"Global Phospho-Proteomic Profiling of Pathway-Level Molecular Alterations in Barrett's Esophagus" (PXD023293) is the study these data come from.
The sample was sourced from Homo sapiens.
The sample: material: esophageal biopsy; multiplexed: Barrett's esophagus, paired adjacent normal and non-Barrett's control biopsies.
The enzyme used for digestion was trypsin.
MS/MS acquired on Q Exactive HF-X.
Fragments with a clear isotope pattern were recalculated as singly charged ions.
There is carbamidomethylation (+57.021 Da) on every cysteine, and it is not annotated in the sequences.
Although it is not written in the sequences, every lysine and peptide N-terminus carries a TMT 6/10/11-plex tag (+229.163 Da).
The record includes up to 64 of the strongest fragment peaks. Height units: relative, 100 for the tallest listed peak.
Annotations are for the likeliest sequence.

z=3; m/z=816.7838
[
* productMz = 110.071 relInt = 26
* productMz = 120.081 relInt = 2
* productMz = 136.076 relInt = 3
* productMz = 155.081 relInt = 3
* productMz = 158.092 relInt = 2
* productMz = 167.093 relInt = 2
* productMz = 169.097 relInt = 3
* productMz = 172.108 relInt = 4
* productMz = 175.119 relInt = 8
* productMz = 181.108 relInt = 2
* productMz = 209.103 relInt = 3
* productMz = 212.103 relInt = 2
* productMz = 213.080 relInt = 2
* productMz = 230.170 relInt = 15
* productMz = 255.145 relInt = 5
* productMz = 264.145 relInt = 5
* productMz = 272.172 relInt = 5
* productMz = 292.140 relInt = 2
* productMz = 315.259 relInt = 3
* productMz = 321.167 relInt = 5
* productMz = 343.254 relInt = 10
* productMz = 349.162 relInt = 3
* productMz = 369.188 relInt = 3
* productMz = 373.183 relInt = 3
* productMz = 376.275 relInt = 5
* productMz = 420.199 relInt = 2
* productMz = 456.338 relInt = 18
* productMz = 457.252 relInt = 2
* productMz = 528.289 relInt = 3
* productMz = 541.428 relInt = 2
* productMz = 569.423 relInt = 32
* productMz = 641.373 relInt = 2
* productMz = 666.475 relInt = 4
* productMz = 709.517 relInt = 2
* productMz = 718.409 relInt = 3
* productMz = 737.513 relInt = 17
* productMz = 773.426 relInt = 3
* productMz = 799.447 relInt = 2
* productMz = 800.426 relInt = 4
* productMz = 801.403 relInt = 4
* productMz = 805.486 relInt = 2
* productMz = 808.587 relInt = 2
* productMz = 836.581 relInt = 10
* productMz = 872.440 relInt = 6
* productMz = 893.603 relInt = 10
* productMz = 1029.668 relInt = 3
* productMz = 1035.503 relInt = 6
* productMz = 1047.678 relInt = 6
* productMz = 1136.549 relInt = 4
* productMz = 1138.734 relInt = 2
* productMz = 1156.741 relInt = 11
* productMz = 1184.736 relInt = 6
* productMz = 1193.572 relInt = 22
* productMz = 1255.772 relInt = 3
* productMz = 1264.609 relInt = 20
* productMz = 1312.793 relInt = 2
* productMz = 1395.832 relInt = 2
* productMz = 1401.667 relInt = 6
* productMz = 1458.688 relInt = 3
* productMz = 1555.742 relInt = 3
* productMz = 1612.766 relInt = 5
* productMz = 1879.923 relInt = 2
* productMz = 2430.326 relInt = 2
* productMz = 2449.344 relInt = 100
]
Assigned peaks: y1 (175.12) | y2 (272.17) | y4 (457.25) | y5 (528.29) | y6 (641.37) | y7 (801.40) | y8 (872.44) | y9 (1035.50) | y10 (1136.55) | y11 (1193.57) | y12 (1264.61) | y13 (1401.67) | y14 (1458.69) | y15 (1555.74) | y16 (1612.77) | y19 (1879.92) | b1 (343.25) | b2 (456.34) | b3 (569.42) | b4 (666.48) | b5 (737.51) | b6 (836.58) | b7 (893.60) | b9 (1047.68) | b10 (1184.74) | b11 (1255.77) | b12 (1312.79) | y1-17 (158.09) | y2-17 (255.15) | y3-17 (369.19) | b9-18 (1029.67) | b13-18 (1395.83) | a1 (315.26) | a3 (541.43) | a5 (709.52) | a6 (808.59) | a10 (1156.74) | internal GP (155.08) | internal PA (169.10) | internal HA-28 (181.11) | internal HA (209.10) | internal NP (212.10) | internal PGH (292.14) | internal GPGH (349.16) | internal PGHAG (420.20) | immonium H (110.07) | immonium Y (136.08) | whole tag (230.17)
What it could be:
  LLLPAVGPGHAGTYACLAANPR - very high, 99%
Monoisotopic mass: 2447.3310 Da; Precursor error: -0.6 ppm; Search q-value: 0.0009; Protein match: V-set and immunoglobulin domain-containing protein 10-like (VSIG10L, Q86VR7); Protein positions: 456-477; Protein's organism: Homo sapiens; Measured neutral mass: 2447.330 Da; Residues the ladder does not order: A19-N20